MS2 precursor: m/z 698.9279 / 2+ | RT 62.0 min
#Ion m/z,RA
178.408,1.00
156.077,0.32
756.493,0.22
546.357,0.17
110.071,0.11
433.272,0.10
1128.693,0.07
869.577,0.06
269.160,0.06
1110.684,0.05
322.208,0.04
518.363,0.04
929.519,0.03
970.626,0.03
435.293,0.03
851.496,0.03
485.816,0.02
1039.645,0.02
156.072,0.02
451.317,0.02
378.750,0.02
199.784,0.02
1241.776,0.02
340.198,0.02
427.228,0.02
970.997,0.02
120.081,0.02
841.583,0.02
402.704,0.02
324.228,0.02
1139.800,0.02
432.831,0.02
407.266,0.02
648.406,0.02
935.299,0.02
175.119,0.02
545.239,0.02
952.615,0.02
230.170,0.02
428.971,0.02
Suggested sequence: (tmtpro)-QLPLLTSALH (high, 99%)
Mods: a TMTpro tag on the N-terminus; Chemical formula: C58[13C]7H110N14[15N]2O17; Calculated monoisotopic mass: 1395.8410 Da; Explained intensity: 49%; Cleavages seen: 8 of 9; Protein: Nucleolar protein 6 (NOL6, Q9H6R4); Residues: 833-842; Neutral mass: 1395.841 Da
Annotated peaks:
y1 +H: 156.08
y2 +L: 269.16
y3 +A: 340.20
y4 +S: 427.23
y8: 851.50
b1 +(tmtpro)-Q: 433.27
b2 +L: 546.36
b4 +PL: 756.49
b5 +L: 869.58
b6 +T: 970.63
b8 +SA: 1128.69
b9 +L: 1241.78
b6-18: 952.62
b7-18: 1039.65
b8-18: 1110.68
a2: 518.36
a5: 841.58
internal LPL: 324.23
imm(H): 110.07

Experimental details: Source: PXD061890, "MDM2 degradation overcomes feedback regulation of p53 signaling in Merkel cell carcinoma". This sample is of Homo sapiens origin. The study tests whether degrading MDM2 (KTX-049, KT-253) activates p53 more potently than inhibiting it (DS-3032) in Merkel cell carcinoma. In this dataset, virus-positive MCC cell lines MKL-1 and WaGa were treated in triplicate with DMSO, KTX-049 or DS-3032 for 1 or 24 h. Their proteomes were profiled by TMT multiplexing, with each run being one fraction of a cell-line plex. Digestion: trypsin. Spectra were recorded on Orbitrap Fusion Lumos using HCD fragmentation.